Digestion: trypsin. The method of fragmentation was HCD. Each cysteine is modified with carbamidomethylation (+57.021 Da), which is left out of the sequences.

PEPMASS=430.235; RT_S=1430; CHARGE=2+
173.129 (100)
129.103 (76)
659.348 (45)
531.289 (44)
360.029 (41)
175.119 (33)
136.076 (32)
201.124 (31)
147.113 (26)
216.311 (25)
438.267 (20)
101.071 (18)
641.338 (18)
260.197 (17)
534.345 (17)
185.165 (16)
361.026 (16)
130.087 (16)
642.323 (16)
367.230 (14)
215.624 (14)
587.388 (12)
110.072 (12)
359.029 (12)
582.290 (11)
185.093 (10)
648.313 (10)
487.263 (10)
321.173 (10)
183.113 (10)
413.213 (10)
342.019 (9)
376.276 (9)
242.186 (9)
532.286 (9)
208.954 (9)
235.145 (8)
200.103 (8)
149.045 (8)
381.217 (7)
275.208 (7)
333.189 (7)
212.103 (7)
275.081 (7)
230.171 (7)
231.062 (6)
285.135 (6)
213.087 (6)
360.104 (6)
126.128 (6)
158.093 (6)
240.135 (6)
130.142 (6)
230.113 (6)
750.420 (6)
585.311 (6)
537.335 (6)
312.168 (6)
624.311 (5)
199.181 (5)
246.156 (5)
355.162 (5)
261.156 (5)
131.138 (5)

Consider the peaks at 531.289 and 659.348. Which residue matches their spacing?
For a gap of 128.059, the match is glutamine (Q), with residue mass 128.059.

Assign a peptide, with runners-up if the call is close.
{"SLQTPSAR": "99%"}

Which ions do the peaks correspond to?
175.12 -> y(1) | 246.16 -> y(2) | 333.19 -> y(3) | 215.62 -> y(4)²⁺ | 531.29 -> y(5) | 659.35 -> y(6) | 201.12 -> b(2) | 158.09 -> y(1)-NH3 | 413.21 -> y(4)-NH3 | 641.34 -> y(6)-H2O | 642.32 -> y(6)-NH3 | 321.17 -> y(6)-H2O²⁺ | 183.11 -> b(2)-H2O | 173.13 -> a(2) | 101.07 -> Imm-Q

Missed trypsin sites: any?
Missed cleavages: none.

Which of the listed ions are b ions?
b2.

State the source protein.
Ribosomal oxygenase 1 (RIOX1, Q9H6W3, Homo sapiens), residues 114 to 121.

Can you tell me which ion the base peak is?
For m/z 173.129, the assignment is a(2): the first 2 residues (SL), charge 1+, minus CO.